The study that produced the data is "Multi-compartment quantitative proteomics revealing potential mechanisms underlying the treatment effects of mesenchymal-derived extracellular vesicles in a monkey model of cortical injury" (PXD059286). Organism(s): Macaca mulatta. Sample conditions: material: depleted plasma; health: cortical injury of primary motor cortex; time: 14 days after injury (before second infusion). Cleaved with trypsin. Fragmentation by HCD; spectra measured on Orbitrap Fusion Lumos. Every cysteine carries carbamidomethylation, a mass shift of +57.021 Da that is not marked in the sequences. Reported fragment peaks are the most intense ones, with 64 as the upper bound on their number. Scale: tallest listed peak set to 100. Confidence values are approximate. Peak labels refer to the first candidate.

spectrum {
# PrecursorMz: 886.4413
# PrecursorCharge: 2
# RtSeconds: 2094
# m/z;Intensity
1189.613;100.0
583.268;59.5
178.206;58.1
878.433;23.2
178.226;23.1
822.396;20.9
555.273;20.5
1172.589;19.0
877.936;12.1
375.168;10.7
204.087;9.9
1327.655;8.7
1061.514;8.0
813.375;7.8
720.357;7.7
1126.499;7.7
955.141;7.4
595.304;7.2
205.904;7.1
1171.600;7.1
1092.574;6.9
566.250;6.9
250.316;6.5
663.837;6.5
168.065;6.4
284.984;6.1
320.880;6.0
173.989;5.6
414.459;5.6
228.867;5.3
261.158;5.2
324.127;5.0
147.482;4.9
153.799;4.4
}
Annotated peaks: y(2) 261.158; int(DAH) 324.127; b(3) 375.168; a(5) 555.273; b(5)-17 566.250; b(5) 583.268; y(10)^2 595.304; y(11)^2 663.837; b(14)^2 813.375; y(14)^2 822.396; prec-17^2 877.936; prec-17^2+i 878.433; y(9) 1092.574; y(10)-18 1171.600; y(10)-17 1172.589; y(10) 1189.613
Best match: KMDAHPPRLFACSNK (confidence 99%)
Chemical formula: C76H122N24O21S2; Matched intensity: 63%; Precursor neutral mass: 1770.868 Da; Residues the ladder does not order: M2-D3, P7-S13